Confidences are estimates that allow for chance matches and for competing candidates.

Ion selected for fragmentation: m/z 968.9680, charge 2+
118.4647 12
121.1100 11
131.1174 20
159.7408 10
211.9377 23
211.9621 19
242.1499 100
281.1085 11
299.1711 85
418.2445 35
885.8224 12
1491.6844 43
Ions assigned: y13+ at 1491.6844, b2+ +LQ at 242.1499, b3+ +G at 299.1711
Peptide: LQGFPEDWTNITTETGK
Estimated confidence: 60%
Observed mass: 1935.921 Da

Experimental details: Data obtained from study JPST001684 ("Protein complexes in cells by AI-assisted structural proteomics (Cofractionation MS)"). The sample was taken from Bacillus subtilis subsp. subtilis str. 168. Experimental condition: strain: 168. Cleavage enzyme: trypsin. MS instrument: Q Exactive.